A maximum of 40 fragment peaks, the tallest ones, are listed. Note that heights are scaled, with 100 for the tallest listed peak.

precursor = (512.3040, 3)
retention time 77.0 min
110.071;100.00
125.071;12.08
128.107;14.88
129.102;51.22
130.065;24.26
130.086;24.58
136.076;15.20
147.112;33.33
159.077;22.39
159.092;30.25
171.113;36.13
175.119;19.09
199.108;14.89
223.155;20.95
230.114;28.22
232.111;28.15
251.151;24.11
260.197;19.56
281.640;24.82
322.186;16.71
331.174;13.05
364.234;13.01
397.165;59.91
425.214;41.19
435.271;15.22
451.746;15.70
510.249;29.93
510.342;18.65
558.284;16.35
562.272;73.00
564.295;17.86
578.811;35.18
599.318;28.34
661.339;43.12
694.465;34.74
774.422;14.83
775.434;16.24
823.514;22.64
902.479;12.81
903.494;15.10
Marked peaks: 110.071 [Imm-H]; 128.107 [a1]; 129.102 [y1-H2O]; 130.086 [y1-NH3]; 147.112 [y1]; 171.113 [b3 2+]; 260.197 [y2]; 322.186 [AIH internal]; 364.234 [IHI internal]; 435.271 [AIHI internal]; 510.342 [y4]; 599.318 [b6]; 694.465 [y6]; 823.514 [y7]
Matches:
1. [+42.0106]-LKGSGNLEAIHIIK, probability 85%
2. something else, probability 15%
Elemental formula: C69H119N19O20
Calculated monoisotopic mass: 1533.8879 Da
Cleavages seen: 7 of 13
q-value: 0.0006
Precursor neutral mass: 1533.890 Da
Order not shown by the fragments: L1-G3, S4-N6, A9-I10, H11-I12

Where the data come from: Peptides were produced with trypsin as the protease. Fragmentation technique: HCD.